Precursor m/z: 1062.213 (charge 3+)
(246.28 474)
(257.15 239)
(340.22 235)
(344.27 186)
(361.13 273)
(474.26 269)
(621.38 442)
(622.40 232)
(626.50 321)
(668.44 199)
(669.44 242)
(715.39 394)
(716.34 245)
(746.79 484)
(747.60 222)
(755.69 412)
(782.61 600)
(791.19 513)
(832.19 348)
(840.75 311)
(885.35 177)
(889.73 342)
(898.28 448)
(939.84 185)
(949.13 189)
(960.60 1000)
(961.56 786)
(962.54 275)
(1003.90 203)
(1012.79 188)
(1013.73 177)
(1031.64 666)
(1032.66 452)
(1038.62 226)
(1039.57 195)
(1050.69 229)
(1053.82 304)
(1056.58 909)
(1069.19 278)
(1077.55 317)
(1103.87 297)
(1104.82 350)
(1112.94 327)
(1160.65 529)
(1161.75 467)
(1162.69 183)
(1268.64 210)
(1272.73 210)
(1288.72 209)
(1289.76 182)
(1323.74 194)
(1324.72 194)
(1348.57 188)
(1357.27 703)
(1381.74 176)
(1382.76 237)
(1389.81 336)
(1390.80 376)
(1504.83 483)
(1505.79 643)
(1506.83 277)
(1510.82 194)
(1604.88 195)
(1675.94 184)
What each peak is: y2 +VK 246.28 | y3 +D 361.13 | y4 +L 474.26 | y5 +F 621.38 | y8 +PEI 960.60 | y9 +A 1031.64 | y10 +E 1160.65 | y11 +Q 1288.72 | y12 +T 1389.81 | y13 +D 1504.83 | y24 2+ 1357.27 | b3 +QGA 257.15 | b12 1268.64 | b13 +I 1381.74 | b14 +Q(deam) 1510.82 | b14 2+ 755.69 | b16 2+ +AV 840.75 | b17 2+ +D 898.28 | b18 2+ +T 949.13 | b20 2+ +QE 1077.55 | b21 2+ +A 1112.94 | b15-H2O 2+ 782.61 | b16-H2O 2+ 832.19 | b17-H2O 2+ 889.73 | b4 or y3-NH3 344.27 | p-H2O 3+ 1056.58 | y5 iso1 622.40 | y8 iso1 961.56 | y9 iso1 1032.66 | y11 iso1 1289.76
Candidate peptides: {"QGASKPSRPTEEIQ(deam)AVDTQEAPEIFLDVK": 0.70, "QGASKPSRPTEEIQAVDTQ(deam)EAPEIFLDVK": 0.20}
Source protein: Titin (TTN, Q8WZ42)
Location: 14594-14622
Taxon: Homo sapiens
Neutral mass: 3183.617 Da

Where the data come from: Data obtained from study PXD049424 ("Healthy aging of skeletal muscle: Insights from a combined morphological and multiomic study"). This one is from Homo sapiens. Conditions of this sample: material: skeletal muscle biopsy; clinical group: healthy (no neuromuscular disorder); extract: whole tissue protein lysate, tryptic digest. The protease here was trypsin. Run on Orbitrap Fusion Lumos, fragmented with HCD. Fragment masses are of low resolution, good to about 0.5 m/z.